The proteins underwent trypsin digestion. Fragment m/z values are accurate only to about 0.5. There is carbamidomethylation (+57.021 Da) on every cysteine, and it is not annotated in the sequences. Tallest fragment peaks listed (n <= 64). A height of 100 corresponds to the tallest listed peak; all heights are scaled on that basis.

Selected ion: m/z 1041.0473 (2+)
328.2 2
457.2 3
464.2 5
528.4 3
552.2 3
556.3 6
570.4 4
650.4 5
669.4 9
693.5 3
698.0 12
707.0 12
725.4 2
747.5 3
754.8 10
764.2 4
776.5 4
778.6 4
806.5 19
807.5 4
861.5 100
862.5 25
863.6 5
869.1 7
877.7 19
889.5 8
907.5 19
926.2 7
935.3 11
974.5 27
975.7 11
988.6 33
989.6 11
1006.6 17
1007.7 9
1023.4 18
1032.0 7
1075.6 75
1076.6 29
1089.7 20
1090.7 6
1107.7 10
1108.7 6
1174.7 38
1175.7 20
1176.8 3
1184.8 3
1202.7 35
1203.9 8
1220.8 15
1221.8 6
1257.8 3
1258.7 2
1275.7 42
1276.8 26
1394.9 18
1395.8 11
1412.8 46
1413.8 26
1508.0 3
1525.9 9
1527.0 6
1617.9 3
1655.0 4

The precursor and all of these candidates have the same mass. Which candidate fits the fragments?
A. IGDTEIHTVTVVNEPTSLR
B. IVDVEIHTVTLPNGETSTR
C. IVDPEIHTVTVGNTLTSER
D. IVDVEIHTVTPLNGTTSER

Which one? B, IVDVEIHTVTLPNGETSTR. The matched b and y ions number 1 for A, 23 for B, 6 for C and 20 for D.

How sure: 0.99
Fragment ions:
* 328.2 = b3
* 464.2 = y4
* 528.4 = a5
* 556.3 = b5
* 650.4 = y6
* 669.4 = b6
* 698.0 = y13-H2O 2+
* 707.0 = y13 2+
* 778.6 = a7
* 806.5 = b7
* 807.5 = b7 iso1
* 861.5 = y8
* 862.5 = y8 iso1
* 877.7 = y16 2+
* 889.5 = b8-H2O
* 907.5 = b8
* 926.2 = y17-H2O 2+
* 935.3 = y17 2+
* 974.5 = y9
* 975.7 = y9 iso1
* 988.6 = b9-H2O
* 989.6 = b9-H2O iso1
* 1006.6 = b9
* 1007.7 = b9 iso1
* 1075.6 = y10
* 1076.6 = y10 iso1
* 1089.7 = b10-H2O
* 1107.7 = b10
* 1108.7 = b10 iso1
* 1174.7 = y11
* 1175.7 = y11 iso1
* 1202.7 = b11-H2O
* 1203.9 = b11-H2O iso1
* 1220.8 = b11
* 1221.8 = b11 iso1
* 1257.8 = y12-H2O
* 1275.7 = y12
* 1276.8 = y12 iso1
* 1412.8 = y13
* 1525.9 = y14
* 1527.0 = y14 iso1
* 1617.9 = b15
* 1655.0 = y15